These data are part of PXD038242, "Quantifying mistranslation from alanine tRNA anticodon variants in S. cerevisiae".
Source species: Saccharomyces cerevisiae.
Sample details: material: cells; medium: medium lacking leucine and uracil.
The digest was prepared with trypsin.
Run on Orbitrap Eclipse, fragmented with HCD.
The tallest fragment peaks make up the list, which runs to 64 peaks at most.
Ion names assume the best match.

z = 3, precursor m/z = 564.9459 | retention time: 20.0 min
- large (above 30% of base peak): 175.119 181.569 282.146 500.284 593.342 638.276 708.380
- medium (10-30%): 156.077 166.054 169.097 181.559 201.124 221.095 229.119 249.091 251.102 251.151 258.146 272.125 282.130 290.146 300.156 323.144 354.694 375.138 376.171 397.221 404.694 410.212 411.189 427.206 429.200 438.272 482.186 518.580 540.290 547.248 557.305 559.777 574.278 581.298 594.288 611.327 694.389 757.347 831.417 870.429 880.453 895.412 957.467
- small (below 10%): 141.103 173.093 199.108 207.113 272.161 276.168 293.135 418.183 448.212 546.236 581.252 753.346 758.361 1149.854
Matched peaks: [(175.119, "y1"), (290.146, "y2"), (427.206, "y3"), (540.290, "y4"), (611.327, "y5"), (708.380, "y6"), (354.694, "y6++"), (300.156, "b2"), (429.200, "b3"), (410.212, "y7-NH3++"), (282.146, "b2-H2O"), (411.189, "b3-H2O"), (581.298, "b4-H2O"), (272.161, "a2")]
Interpretation: EK[+42.0106]EK[+42.0106]EEQPALHDR
Assignment confidence: high, 85%
Modified residues: acetylation on K2 and acetylation on K4; Intensity explained: 30%; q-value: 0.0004; Observed mass: 1691.816 Da